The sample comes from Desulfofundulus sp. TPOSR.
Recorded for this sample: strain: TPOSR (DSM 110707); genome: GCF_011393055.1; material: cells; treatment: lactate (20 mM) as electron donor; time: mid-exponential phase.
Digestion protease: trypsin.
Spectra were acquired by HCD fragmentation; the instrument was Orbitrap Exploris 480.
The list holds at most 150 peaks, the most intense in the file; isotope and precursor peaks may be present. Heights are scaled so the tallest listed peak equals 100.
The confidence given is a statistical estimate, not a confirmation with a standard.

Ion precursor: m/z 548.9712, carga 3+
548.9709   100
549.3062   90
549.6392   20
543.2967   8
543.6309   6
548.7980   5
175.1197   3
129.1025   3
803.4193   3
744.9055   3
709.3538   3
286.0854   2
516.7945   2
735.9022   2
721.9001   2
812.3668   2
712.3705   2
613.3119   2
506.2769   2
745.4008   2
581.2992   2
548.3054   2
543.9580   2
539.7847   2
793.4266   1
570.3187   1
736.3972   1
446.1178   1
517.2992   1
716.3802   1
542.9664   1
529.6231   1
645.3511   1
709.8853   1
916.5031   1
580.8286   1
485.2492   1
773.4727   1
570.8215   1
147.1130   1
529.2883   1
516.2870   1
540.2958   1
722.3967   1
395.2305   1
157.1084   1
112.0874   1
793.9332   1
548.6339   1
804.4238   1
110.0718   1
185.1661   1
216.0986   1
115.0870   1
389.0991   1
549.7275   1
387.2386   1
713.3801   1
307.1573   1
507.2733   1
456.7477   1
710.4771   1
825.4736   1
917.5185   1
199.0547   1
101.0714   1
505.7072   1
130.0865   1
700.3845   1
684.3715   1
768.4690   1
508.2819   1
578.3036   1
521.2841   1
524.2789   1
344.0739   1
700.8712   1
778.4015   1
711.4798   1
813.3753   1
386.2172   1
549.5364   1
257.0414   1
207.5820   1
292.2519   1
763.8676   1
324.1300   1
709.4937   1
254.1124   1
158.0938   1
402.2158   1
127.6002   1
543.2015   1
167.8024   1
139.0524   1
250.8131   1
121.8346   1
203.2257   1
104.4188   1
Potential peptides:
#1 RAQEQVLSARPYAR | 99%
PTMs: none
Elemental formula: C70H117N25O21
Monoisotopic mass: 1643.8856 Da
Error: +3.8 ppm
Explained intensity: 83%
Cleavages seen: 10 of 13
From protein: ATP synthase gamma chain (atpG, A0A1M6HNZ6)
Order not fixed by the main ion series: A2-Q3, A9-R10, P11-Y12
Assigned peaks:
| m/z | ion |
|---|---|
| 101.0714 | Q immonium |
| 112.0874 | R-NH3 immonium |
| 157.1084 | y1-H2O |
| 158.0938 | y1-NH3 |
| 175.1197 | y1 |
| 307.1573 | b5^2+ |
| 402.2158 | y7-NH3^2+ |
| 456.7477 | b8^2+ |
| 485.2492 | b4 |
| 506.2769 | y4 |
| 516.7945 | y9^2+ |
| 517.2992 | y9^2+ 13C |
| 542.9664 | precursor-H2O^3+ |
| 543.2967 | precursor-NH3^3+ |
| 543.6309 | precursor-NH3^3+ 13C |
| 548.9709 | precursor^3+ |
| 549.3062 | precursor^3+ 13C |
| 549.6392 | precursor^3+ 13C2 |
| 570.3187 | b10^2+ |
| 570.8215 | b10^2+ 13C |
| 580.8286 | y10^2+ |
| 613.3119 | b5 |
| 645.3511 | y11^2+ |
| 700.3845 | b12^2+ |
| 700.8712 | y12-NH3^2+ |
| 712.3705 | b6 |
| 713.3801 | b6 13C |
| 716.3802 | y6-NH3 |
| 735.9022 | b13^2+ |
| 736.3972 | b13^2+ 13C |
| 744.9055 | y13^2+ |
| 745.4008 | y13^2+ 13C |
| 803.4193 | y7-NH3 |
| 804.4238 | y7-NH3 13C |
| 825.4736 | b7 |
| 916.5031 | y8-NH3 |